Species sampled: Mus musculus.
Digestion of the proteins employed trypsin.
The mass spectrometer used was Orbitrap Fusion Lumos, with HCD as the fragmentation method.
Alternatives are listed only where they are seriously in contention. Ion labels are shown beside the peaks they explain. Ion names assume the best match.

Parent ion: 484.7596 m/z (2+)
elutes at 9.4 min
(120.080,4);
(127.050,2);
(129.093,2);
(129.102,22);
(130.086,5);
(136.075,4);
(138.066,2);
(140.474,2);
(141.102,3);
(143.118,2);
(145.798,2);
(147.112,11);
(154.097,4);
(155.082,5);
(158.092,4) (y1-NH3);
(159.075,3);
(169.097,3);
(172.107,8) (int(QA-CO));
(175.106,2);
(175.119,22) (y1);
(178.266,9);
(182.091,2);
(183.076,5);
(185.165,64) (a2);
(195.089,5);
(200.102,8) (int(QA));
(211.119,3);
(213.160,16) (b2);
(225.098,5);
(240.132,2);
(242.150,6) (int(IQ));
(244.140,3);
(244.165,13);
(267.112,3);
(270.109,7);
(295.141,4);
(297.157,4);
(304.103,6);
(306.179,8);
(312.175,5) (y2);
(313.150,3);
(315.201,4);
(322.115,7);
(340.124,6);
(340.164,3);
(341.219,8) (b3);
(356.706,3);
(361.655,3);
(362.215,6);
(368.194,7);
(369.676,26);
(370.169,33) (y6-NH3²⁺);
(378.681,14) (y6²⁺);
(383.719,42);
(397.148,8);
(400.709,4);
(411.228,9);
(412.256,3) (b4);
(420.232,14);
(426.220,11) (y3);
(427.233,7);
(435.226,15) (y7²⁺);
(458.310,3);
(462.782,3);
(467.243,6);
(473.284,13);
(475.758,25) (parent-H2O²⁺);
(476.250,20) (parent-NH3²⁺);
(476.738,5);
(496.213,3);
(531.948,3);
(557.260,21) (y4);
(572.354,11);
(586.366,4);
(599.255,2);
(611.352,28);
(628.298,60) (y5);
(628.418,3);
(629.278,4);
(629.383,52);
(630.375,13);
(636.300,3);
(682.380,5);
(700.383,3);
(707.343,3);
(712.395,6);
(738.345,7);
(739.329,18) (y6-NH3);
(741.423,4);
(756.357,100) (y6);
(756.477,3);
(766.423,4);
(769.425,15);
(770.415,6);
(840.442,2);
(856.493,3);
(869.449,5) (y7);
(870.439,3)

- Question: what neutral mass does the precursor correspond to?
  967.505 Da, from (m/z − 1.00728) × 2.

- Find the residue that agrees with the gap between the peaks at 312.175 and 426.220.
  Subtraction gives 114.045, which matches the residue mass of asparagine (N) (114.043).

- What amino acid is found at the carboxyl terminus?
  R, arginine.

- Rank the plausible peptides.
  #1 VIQAMNHR (confident)
Apparently also in the isolation window: DSHGVAQVR, charge 2, m/z 484.75; its peaks: b3 340.124, b4 397.148, y4 473.284, b5 496.213, y5 572.354